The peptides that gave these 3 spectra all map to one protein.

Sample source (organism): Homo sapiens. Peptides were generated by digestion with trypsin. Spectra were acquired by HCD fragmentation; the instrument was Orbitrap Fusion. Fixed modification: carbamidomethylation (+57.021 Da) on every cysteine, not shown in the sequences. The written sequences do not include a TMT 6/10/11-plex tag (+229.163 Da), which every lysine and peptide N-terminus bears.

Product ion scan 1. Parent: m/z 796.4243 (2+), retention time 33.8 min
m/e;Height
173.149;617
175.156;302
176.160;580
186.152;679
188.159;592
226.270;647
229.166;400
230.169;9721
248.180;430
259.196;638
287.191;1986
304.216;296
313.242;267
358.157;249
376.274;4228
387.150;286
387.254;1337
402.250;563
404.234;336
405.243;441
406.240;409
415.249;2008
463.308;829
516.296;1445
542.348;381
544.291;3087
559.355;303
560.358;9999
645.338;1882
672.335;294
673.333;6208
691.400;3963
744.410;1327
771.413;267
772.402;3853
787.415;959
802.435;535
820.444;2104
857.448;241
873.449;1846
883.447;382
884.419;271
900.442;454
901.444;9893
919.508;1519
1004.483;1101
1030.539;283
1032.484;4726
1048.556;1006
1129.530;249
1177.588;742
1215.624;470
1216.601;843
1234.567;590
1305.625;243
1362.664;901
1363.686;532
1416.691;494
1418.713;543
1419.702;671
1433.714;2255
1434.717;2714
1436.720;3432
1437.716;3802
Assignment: GQEEVEMPSK
Match confidence: 0.99
Competing matches: none in contention
Explained peaks: 560.358 is y3 | 901.444 is b6 | 230.169 is tag ion | 673.333 is b4 | 1032.484 is b7 | 376.274 is y1 | 691.400 is y4 | 772.402 is b5 | 544.291 is b3 | 820.444 is y5 | 415.249 is b2 | 287.191 is b1 | 645.338 is a4 | 873.449 is a6 | 919.508 is y6 | 516.296 is a3 | 387.254 is a2 | 744.410 is a5 | 1004.483 is a7 | 1048.556 is y7 | 787.415 is p-18^2 | 463.308 is y2 | 1177.588 is y8 | 259.196 is a1 | 802.435 is y5-18 | 542.348 is y3-18 | 387.150 is int(QEE) | 1030.539 is y7-18 | 884.419 is b6-17 | 358.157 is int(EEV) | 1129.530 is b8

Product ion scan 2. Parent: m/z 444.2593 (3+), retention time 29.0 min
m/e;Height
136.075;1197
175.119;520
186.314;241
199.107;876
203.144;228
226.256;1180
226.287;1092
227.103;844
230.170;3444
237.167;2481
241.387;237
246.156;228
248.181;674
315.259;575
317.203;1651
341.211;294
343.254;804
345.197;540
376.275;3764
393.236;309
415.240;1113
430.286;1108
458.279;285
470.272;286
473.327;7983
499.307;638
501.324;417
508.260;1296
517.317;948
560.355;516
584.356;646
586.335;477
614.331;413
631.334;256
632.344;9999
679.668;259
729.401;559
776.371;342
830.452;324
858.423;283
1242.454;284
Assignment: LSSDPEPK
Match confidence: 0.99
Competing matches: none in contention
Explained peaks: 632.344 is b4 | 473.327 is y2 | 376.275 is y1 | 230.170 is tag ion | 237.167 is y2^2 | 430.286 is b2 | 517.317 is b3 | 199.107 is int(PE-28) | 227.103 is int(PE) | 343.254 is b1 | 584.356 is y3-18 | 499.307 is b3-18 | 315.259 is a1 | 729.401 is b5 | 614.331 is b4-18 | 341.211 is y4-18^2

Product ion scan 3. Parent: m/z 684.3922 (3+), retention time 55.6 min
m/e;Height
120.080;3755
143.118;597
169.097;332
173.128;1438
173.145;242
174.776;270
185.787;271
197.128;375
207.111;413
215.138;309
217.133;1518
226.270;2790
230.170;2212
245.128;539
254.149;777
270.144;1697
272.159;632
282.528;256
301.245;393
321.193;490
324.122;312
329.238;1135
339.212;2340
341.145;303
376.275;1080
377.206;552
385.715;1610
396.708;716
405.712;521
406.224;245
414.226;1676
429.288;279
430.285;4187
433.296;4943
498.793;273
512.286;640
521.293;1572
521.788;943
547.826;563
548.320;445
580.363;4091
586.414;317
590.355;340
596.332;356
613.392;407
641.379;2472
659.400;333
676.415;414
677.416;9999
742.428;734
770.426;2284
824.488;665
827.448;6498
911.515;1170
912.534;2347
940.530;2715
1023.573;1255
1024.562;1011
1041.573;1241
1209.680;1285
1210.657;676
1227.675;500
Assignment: VTPNEGLTVSFPFGK
Match confidence: 0.99
Competing matches: none in contention
Explained peaks: 677.416 is y4 | 827.448 is b6 | 433.296 is y2 | 430.285 is b2 | 580.363 is y3 | 120.080 is immonium F | 940.530 is b7 | 641.379 is b4 | 912.534 is a7 | 339.212 is y4^2 | 770.426 is b5 | 230.170 is tag ion | 217.133 is int(FP-28) | 1023.573 is b8-18 | 1041.573 is b8 | 911.515 is y6 | 329.238 is b1 | 376.275 is y1 | 254.149 is int(GLT-18) | 742.428 is a5 | 1210.657 is b10-17 | 824.488 is y5 | 272.159 is int(GLT) | 245.128 is int(FP) | 1227.675 is b10 | 301.245 is a1 | 197.128 is int(LT-18) | 215.138 is int(LT) | 341.145 is int(PNE)

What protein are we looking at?
Protein RRP5 homolog (PDCD11, Q14690).